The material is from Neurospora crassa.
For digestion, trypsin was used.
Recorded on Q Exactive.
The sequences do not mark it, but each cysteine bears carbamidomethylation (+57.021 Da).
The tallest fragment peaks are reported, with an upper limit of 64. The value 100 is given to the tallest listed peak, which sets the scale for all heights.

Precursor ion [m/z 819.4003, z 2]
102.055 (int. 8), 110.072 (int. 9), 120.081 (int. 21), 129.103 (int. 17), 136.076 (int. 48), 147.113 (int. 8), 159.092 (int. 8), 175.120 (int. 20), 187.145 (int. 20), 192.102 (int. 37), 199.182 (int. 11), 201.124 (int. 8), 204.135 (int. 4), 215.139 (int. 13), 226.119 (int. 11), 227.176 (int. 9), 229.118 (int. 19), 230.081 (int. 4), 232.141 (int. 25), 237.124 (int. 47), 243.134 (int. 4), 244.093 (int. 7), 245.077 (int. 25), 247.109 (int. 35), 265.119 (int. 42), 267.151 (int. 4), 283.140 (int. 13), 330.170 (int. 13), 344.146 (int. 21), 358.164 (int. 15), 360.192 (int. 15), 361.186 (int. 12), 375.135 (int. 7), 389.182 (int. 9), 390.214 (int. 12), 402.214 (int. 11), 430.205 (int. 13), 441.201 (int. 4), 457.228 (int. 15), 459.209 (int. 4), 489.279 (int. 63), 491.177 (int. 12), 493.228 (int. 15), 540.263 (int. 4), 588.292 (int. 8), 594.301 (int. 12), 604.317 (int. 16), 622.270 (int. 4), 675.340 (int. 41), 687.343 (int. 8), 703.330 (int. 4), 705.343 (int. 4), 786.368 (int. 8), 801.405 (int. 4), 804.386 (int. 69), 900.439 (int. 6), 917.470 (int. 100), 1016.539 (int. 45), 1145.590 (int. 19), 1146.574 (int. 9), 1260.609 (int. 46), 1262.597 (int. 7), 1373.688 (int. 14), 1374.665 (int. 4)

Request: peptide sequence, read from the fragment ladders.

For precursor m/z 819.4003 and charge 2+: neutral mass 1636.786 Da.

y series read C-terminus first; origin at water plus a proton (19.018):
y1 175.120: +156.102 = R
y2 232.141: +57.021 = G
y3 361.186: +129.045 = E
y4 489.279: +128.093 = K
y(n) 675.340: +186.061 = possibly W, or A + D, or E + G
y(n) 804.386: +129.046 = E
y(n) 917.470: +113.084 = L/I
y(n) 1016.539: +99.069 = V
y(n) 1145.590: +129.051 = E
y(n) 1260.609: +115.019 = D
y(n) 1373.688: +113.079 = L/I
End of the y ladder to MH+: 264.11 = possibly T + Y

b series, read from the N-terminus, beginning at a proton (1.007):
b2 265.119: +264.112 = possibly T + Y
b4 493.228: +228.109 = possibly D + L/I, or E + V, or M + P
b5 622.270: +129.042 = E

These singly charged ions give only part of the sequence: [264.112 Da]LDEVLE[186.061 Da]KEGR. Each L may be isoleucine.

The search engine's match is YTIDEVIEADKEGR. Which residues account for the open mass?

The gap of 264.112 is YT, calculated 264.111.
The gap of 186.061 is AD, calculated 186.064.
Total: 1636.794 Da calculated, 1636.786 Da from the precursor.

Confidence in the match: very strong
Ion assignments: {"102.055": "imm E", "136.076": "imm Y", "175.120": "y1", "187.145": "internal TI-CO", "201.124": "internal ID-CO", "215.139": "internal TI", "229.118": "internal ID", "232.141": "y2", "237.124": "a2", "243.134": "internal IE", "245.077": "internal DE", "247.109": "b2-H2O", "265.119": "b2", "344.146": "internal DEV", "358.164": "internal IDE", "360.192": "b3-H2O", "361.186": "y3", "457.228": "internal IDEV", "459.209": "internal TIDE", "489.279": "y4", "493.228": "b4", "622.270": "b5", "675.340": "y6", "687.343": "y12++", "703.330": "b6-H2O", "786.368": "y7-H2O", "804.386": "y7", "900.439": "y8-NH3", "917.470": "y8", "1016.539": "y9", "1145.590": "y10", "1260.609": "y11", "1373.688": "y12"}